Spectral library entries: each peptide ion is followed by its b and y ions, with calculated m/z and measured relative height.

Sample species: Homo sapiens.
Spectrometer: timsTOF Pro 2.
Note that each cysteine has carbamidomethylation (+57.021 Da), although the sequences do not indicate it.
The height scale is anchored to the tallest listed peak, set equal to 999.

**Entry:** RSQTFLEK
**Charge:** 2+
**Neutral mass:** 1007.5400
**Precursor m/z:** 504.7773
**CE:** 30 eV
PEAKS
276.155[192] = y2
389.239[343] = y3
473.247[999] = b4
536.308[240] = y4
620.315[409] = b5
637.356[457] = y5
733.399[498] = b6
765.414[371] = y6
862.442[532] = b7

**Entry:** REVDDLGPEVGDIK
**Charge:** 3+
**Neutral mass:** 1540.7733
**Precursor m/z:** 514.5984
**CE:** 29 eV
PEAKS
379.208[668] = y7^2
432.245[588] = y4
531.314[607] = y5
615.273[723] = b5
660.356[443] = y6
728.357[514] = b6
757.409[700] = y7
785.379[471] = b7
814.430[999] = y8

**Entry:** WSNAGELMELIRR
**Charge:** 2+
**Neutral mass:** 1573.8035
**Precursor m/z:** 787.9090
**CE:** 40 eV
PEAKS
388.162[718] = b3
459.199[999] = b4
557.388[418] = y4
645.263[756] = b6
889.387[593] = b8
1116.619[406] = y9
1131.514[680] = b10
1301.699[343] = y11

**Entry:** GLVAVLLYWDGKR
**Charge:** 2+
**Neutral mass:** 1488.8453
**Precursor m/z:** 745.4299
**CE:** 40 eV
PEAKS
270.181[383] = b3
341.218[623] = b4
360.235[580] = y3
440.287[675] = b5
475.262[292] = y4
553.371[600] = b6
661.342[684] = y5
666.455[214] = b7
824.405[999] = y6
937.489[188] = y7
1050.573[266] = y8
1149.641[308] = y9
1220.679[204] = y10
1319.747[383] = y11

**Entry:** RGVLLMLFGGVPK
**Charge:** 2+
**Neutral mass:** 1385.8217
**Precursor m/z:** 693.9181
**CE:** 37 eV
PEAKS
244.166[999] = y2
539.366[269] = b5
604.345[623] = y6
670.407[822] = b6
717.429[468] = y7
783.491[397] = b7
987.581[510] = b9
1044.602[361] = b10
1143.671[800] = b11

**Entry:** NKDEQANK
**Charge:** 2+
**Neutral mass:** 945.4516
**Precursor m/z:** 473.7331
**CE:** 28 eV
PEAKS
358.172[459] = b3
487.215[459] = b4
615.273[637] = b5
686.310[504] = b6
704.321[999] = y6

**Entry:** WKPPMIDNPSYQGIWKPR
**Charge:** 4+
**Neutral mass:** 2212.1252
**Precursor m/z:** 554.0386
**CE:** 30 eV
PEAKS
272.172[585] = y2
400.267[225] = y3
412.234[469] = b3
524.290[550] = y8^2
567.806[414] = y9^2
586.346[999] = y4
616.333[689] = y10^2
640.328[608] = b5
673.354[531] = y11^2
699.430[589] = y5
730.868[655] = y12^2
753.412[209] = b6
756.452[329] = y6
787.410[593] = y13^2
868.439[108] = b7
884.510[364] = y7
901.456[438] = y15^2
1047.573[267] = y8
1134.605[472] = y9

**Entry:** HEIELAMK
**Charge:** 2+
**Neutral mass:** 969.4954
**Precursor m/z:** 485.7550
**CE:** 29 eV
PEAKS
349.190[999] = y3
509.235[831] = b4
622.320[915] = b5
693.357[831] = b6
824.397[999] = b7
833.444[537] = y7

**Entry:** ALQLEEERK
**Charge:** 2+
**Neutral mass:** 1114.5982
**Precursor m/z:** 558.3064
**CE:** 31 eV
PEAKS
303.214[407] = y2
313.187[630] = b3
426.271[515] = b4
432.257[488] = y3
561.299[423] = y4
690.342[534] = y5
803.426[392] = y6
931.484[999] = y7
969.500[357] = b8

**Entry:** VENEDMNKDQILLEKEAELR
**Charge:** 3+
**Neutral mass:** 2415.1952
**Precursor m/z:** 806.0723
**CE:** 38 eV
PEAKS
288.203[845] = y2
417.246[668] = y3
607.361[788] = y10^2
617.325[462] = y5
718.271[525] = b6
849.973[422] = y14^2
915.493[434] = y15^2
964.967[594] = b16^2
973.007[731] = y16^2
987.547[445] = y8
1037.528[999] = y17^2
1065.007[891] = b18^2
1094.549[725] = y18^2
1100.631[697] = y9
1159.071[577] = y19^2
1316.579[354] = b11

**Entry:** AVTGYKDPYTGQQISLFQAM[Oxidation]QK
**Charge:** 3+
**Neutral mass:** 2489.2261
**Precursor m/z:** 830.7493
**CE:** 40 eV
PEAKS
329.182[949] = b4
416.714[999] = b8^2
422.207[949] = y3
492.245[359] = b5
577.280[513] = b11^2
605.318[637] = y10^2
620.340[633] = b6
621.302[524] = y5
641.309[444] = b12^2
705.338[976] = b13^2
735.367[656] = b7
748.382[579] = y13^2
761.880[752] = b14^2
768.371[517] = y6
805.396[301] = b15^2
829.914[486] = y14^2
832.420[382] = b8
881.455[177] = y7
935.473[879] = b17^2
968.487[524] = y8
995.483[602] = b9
1081.533[382] = y18^2
1081.571[420] = y9
1096.531[316] = b10
1110.044[478] = y19^2
1153.552[270] = b11
1160.568[247] = y20^2
1209.630[135] = y10
1281.611[193] = b12
1394.710[509] = y12
1409.670[309] = b13
1522.754[201] = b14

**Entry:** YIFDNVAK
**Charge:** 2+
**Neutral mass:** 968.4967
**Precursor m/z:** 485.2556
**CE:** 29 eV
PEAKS
277.155[194] = b2
317.218[254] = y3
431.261[171] = y4
546.288[162] = y5
693.357[999] = y6
806.441[308] = y7

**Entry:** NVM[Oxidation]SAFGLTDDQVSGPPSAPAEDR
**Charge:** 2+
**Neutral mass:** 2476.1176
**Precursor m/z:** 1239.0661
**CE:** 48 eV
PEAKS
666.292[999] = b6
836.397[620] = b8
1052.472[740] = b10
1083.506[370] = y11
1182.575[712] = y12

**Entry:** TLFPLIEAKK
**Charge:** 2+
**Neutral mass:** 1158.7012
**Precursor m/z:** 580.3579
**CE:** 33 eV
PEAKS
346.245[445] = y3
362.207[576] = b3
475.287[337] = y4
588.372[524] = y5
685.428[322] = b6
701.456[719] = y6
798.508[999] = y7
814.471[183] = b7
945.577[793] = y8